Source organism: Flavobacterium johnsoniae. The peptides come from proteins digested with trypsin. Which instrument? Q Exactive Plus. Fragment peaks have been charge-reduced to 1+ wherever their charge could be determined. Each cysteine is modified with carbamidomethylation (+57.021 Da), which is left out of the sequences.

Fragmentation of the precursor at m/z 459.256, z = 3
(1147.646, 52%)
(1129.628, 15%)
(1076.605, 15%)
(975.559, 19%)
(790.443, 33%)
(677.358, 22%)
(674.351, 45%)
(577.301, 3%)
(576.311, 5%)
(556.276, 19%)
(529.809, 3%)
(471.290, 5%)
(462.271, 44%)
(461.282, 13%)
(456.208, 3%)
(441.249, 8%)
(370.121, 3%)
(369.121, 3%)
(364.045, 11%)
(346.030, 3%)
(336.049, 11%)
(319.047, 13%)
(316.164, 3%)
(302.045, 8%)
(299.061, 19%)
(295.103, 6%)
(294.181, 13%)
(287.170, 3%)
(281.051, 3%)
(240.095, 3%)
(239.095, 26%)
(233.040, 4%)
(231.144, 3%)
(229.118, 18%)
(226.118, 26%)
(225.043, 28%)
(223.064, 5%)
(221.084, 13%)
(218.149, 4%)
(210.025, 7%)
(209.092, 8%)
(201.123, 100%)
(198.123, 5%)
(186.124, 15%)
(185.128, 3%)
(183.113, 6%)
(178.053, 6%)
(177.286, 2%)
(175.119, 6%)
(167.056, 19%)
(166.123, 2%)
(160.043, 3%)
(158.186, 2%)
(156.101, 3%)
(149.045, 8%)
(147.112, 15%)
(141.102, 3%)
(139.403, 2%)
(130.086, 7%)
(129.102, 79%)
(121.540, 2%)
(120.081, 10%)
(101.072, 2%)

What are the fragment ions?
175.119,y1 +R
461.282,y4 +TGK
231.144,y4²⁺
576.311,y5 +D
677.358,y6 +T
790.443,y7 +L
975.559,y9 +GK
1076.605,y10 +T
1147.646,y11 +A
229.118,b2 +DI
1129.628,y11-H2O
201.123,a2
287.170,TGK internal

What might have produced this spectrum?
DIATGKLTDTGKR
ID confidence: 99%

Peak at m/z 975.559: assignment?
m/z 975.559: y9, the last 9 residues (GKLTDTGKR), charge 1+.